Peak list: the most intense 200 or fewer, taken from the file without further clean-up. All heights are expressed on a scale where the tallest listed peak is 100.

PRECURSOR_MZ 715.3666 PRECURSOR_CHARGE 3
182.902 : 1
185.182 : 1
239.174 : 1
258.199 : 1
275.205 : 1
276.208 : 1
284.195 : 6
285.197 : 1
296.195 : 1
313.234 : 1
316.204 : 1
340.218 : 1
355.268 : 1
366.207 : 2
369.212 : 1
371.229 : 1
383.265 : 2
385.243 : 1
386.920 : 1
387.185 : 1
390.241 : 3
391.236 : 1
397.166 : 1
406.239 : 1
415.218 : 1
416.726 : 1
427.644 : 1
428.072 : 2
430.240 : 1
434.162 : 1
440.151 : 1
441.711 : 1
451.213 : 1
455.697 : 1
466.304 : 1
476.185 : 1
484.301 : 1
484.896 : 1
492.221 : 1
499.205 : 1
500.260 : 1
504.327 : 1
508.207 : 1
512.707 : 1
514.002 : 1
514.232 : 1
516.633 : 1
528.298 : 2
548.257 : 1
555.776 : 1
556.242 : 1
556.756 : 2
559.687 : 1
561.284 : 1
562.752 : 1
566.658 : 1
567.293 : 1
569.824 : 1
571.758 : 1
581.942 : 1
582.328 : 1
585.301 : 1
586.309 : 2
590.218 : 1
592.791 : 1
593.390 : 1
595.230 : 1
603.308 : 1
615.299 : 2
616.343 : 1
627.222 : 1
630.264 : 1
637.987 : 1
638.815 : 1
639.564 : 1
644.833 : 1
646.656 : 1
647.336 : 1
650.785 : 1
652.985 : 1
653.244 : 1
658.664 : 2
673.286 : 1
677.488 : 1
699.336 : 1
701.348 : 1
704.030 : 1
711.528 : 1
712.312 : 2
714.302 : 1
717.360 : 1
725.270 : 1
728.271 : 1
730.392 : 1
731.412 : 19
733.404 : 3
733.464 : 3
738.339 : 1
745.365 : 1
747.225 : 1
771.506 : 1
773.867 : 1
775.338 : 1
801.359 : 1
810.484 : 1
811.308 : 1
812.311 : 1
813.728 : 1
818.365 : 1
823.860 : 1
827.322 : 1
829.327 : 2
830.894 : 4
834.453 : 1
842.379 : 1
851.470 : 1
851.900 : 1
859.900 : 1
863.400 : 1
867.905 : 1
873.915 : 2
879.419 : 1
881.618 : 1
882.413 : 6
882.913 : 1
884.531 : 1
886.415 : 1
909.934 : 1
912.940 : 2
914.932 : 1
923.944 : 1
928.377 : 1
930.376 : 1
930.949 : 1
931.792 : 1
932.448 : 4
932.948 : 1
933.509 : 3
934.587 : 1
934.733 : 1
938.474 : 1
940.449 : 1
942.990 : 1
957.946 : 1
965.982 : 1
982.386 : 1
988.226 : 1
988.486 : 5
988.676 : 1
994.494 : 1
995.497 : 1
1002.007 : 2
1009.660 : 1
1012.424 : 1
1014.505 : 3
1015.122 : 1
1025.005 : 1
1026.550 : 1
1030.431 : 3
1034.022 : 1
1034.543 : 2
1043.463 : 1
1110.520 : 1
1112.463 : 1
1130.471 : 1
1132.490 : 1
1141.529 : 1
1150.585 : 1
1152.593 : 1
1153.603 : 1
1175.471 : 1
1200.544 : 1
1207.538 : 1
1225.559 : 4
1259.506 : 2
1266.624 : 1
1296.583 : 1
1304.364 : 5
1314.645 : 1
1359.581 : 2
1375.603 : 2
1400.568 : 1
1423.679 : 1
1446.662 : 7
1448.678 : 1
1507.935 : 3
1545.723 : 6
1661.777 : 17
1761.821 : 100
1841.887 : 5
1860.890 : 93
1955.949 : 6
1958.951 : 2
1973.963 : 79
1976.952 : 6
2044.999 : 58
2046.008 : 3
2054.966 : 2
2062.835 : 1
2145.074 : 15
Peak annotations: y2 275.205; b3 284.195; b3 isotope 285.197; a4 355.268; y6^2 366.207; b4 383.265; int AIVT 385.243; y3 390.241; int VC[Carbamidomethyl]H 397.166; int VTDV 415.218; y7^2 416.726; b5-H2O 466.304; b10^2 555.776; y5-H2O 616.343; y17^3 658.664; y6 731.412; y14^2 830.894; y16^2 930.949; y8 933.509; y18-NH3^2 1014.505; y9 1034.543; b10 1110.520; y12 1446.662; y13 1545.723; y15 1761.821; y16 1860.890; y17-H2O 1955.949; y17 1973.963; y18 2044.999; y18 isotope 2046.008
Ranking:
1) VAIVTDVC[Carbamidomethyl]HDTTTPMIDKK (very high, 98%)
Molecular formula: C91H154N24O31S2 | Bond coverage: 13 of 18 | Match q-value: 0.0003

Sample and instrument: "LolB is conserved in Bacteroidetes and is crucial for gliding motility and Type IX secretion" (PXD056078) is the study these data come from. The sample material stems from Flavobacterium johnsoniae. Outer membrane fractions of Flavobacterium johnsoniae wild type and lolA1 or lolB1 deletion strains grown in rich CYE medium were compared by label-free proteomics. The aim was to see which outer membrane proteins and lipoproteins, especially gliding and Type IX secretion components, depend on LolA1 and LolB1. Proteins were subjected to digestion with trypsin. The experiment used timsTOF Pro as its mass spectrometer.